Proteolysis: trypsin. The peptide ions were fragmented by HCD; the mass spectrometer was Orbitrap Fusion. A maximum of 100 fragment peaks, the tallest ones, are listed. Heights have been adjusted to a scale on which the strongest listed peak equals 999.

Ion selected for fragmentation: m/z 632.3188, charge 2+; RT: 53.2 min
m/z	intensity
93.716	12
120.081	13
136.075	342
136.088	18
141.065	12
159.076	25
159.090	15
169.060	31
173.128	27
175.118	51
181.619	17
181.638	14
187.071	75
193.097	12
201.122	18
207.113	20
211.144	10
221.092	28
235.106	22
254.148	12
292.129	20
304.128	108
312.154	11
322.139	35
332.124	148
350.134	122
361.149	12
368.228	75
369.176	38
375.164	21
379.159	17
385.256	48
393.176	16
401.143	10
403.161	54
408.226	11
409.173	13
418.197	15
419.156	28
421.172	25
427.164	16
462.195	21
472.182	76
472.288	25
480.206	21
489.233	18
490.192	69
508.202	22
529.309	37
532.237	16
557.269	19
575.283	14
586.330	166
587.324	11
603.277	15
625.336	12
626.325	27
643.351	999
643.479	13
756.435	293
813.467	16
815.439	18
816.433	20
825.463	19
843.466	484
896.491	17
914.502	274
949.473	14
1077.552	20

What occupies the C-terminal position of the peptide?
Arginine (R)

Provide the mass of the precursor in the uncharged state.
Evaluating 2 × (m/z − 1.00728) gives 1262.623 Da.

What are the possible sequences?
EGYASIGGGSPLR (very strong, 99%)

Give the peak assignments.
| m/z | ion |
|---|---|
| 175.12 | y1 |
| 385.26 | y3 |
| 472.29 | y4 |
| 529.31 | y5 |
| 586.33 | y6 |
| 643.35 | y7 |
| 756.44 | y8 |
| 843.47 | y9 |
| 914.50 | y10 |
| 187.07 | b2 |
| 350.13 | b3 |
| 421.17 | b4 |
| 508.20 | b5 |
| 368.23 | y3-NH3 |
| 625.34 | y7-H2O |
| 626.33 | y7-NH3 |
| 825.46 | y9-H2O |
| 896.49 | y10-H2O |
| 169.06 | b2-H2O |
| 332.12 | b3-H2O |
| 403.16 | b4-H2O |
| 490.19 | b5-H2O |
| 603.28 | b6-H2O |
| 159.08 | a2 |
| 322.14 | a3 |
| 393.18 | a4 |
| 480.21 | a5 |
| 173.13 | internal-SI-CO |
| 193.10 | internal-GY-CO |
| 201.12 | internal-SI |
| 207.11 | internal-YA-CO |
| 211.14 | internal-PL |
| 221.09 | internal-GY |
| 235.11 | internal-YA |
| 292.13 | internal-GYA |
| 379.16 | internal-GYAS |
| 136.08 | Imm-Y |

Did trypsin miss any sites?
Missed cleavages: none.

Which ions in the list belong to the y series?
y1, y3, y4, y5, y6, y7, y8, y9 and y10.

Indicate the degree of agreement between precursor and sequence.
Calculated m/z 632.3200 implies an error of -2.0 ppm.